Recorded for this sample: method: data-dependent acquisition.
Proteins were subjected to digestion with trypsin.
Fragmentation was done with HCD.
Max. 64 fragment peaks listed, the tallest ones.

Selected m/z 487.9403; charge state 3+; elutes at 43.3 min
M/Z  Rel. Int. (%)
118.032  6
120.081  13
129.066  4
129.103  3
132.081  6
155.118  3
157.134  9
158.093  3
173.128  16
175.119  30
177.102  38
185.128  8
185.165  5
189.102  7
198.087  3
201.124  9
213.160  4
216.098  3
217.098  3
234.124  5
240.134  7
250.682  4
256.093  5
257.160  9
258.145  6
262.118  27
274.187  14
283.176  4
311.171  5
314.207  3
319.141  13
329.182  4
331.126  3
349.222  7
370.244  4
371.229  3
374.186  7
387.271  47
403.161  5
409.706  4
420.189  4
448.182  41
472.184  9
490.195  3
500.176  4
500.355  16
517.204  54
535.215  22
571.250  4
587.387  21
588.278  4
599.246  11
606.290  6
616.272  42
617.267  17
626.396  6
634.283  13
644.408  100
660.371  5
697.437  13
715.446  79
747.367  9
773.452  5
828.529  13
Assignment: [Carbamidomethyl]-FGGESVLAGSIIVR
How sure: fair, 75%
Runners-up: none in contention
What each peak is: y1+ (175.119); y2+ (274.187); y3+ (387.271); y4+ (500.355); y4++ (250.682); y5+ (587.387); y6+ (644.408); y7+ (715.446); y8+ (828.529); b2+ (262.118); b3+ (319.141); b4+ (448.182); b5+ (535.215); b6+ (634.283); b7+ (747.367); y1-NH3+ (158.093); y2-NH3+ (257.160); y3-NH3+ (370.244); y6-H2O+ (626.396); y7-H2O+ (697.437); y7-H2O++ (349.222); b5-H2O+ (517.204); b6-H2O+ (616.272); a1+ (177.102); a2+ (234.124); a4+ (420.189); a6+ (606.290); internal AG (129.066); internal LA-CO (157.134); internal SI-CO (173.128); internal LA (185.128); internal VL-CO (185.165); internal AGS-H2O (198.087); internal SI (201.124); internal VL (213.160); internal AGS (216.098); internal GSI-H2O (240.134); internal GSI (258.145); internal SII (314.207); internal LAGS (329.182); internal GGES (331.126); internal SVLA (371.229); F immonium (120.081)